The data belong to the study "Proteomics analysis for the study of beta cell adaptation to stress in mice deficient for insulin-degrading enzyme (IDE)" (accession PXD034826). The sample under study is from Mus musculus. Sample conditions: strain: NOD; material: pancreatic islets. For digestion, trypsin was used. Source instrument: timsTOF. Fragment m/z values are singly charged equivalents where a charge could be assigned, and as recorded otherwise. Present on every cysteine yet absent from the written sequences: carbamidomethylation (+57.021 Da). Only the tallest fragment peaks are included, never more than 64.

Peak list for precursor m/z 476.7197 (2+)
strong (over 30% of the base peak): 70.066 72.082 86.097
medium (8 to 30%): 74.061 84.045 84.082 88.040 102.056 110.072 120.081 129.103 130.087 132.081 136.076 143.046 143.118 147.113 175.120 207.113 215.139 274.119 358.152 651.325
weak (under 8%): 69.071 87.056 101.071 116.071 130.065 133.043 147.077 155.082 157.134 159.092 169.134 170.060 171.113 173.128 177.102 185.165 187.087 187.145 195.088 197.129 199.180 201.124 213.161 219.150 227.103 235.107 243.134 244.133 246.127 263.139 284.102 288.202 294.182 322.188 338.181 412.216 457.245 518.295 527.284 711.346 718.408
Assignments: 147.113 -> y1 +K, 294.182 -> y2 +F, 457.245 -> y3 +Y, 651.325 -> y5 +GH, 129.103 -> y1-H2O, 130.087 -> y1-NH3, 284.102 -> b2-H2O, 88.040 -> a1, 274.119 -> a2, 358.152 -> internal GHY, 84.082 -> imm. K-NH3, 110.072 -> imm. H, 120.081 -> imm. F, 136.076 -> imm. Y, 159.092 -> imm. W
Likeliest peptide: DWGHYFK
Assignment confidence: probable, 95%
Competing matches: -
Molecular formula: C47H57N11O11
Error: +1.0 ppm
Backbone bonds with an ion: 4 of 6
From protein: Keratin, type I cytoskeletal 18 (Krt18, P05784)
Species: Mus musculus
Measured neutral mass: 951.425 Da
Stretches of unproven order: D1-W2, G3-H4